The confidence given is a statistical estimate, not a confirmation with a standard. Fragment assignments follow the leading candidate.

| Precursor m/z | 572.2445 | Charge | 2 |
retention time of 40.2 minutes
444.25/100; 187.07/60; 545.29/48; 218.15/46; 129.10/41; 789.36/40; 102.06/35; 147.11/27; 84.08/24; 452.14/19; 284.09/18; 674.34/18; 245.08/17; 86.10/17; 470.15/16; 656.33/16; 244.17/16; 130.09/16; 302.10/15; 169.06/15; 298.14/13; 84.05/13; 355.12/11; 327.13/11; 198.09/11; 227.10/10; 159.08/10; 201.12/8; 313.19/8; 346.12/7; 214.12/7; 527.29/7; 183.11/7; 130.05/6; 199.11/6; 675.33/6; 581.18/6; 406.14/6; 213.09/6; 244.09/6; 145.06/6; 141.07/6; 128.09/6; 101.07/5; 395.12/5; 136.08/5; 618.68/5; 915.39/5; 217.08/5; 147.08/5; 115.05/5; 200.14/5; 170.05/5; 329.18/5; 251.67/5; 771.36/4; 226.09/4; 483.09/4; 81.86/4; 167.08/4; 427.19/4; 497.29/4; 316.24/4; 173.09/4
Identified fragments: 147.11 -> y1 +K; 218.15 -> y2 +A; 444.25 -> y4 +PE; 545.29 -> y5 +T; 674.34 -> y6 +E; 789.36 -> y7 +D; 169.06 -> b2 +[Gln->pyro-Glu]-QG; 226.09 -> b3 +G; 355.12 -> b4 +E; 470.15 -> b5 +D; 129.10 -> y1-H2O; 130.09 -> y1-NH3; 200.14 -> y2-H2O; 201.12 -> y2-NH3; 329.18 -> y3-H2O; 527.29 -> y5-H2O; 656.33 -> y6-H2O; 771.36 -> y7-H2O; 452.14 -> b5-H2O; 581.18 -> b6-H2O; 84.05 -> a1; 141.07 -> a2; 198.09 -> a3; 327.13 -> a4; 115.05 -> internal GG; 159.08 -> internal GE-CO; 187.07 -> internal GE; 199.11 -> internal TP; 217.08 -> internal ED-CO; 227.10 -> internal PE; 244.09 -> internal GGE; 245.08 -> internal ED; 284.09 -> internal GED-H2O; 298.14 -> internal PEA; 302.10 -> internal GED; 346.12 -> internal DET; 84.08 -> imm. K-NH3; 101.07 -> imm. Q; 102.06 -> imm. E
Matches:
1) [Gln->pyro-Glu]-QGGEDETPEAK | secure, 99%
Mods: cyclisation to pyroglutamate on the N-terminus
Theoretical neutral mass: 1142.4728 Da
Precursor error: +1.5 ppm
Share of listed intensity explained: 82%
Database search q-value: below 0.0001
Residues whose order the peaks leave open: Q1-G2, P8-E9

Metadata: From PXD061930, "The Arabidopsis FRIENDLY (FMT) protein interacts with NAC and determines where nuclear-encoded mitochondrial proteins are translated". The sample originates from Arabidopsis thaliana. Sample details: material: seedlings; time: 8 days growth, 6 h biotin labelling; medium: liquid medium; extract: streptavidin-purified biotinylated proteins, on-bead trypsin digest. Proteins were proteolysed with trypsin. The mass spectrometer was Q Exactive Plus.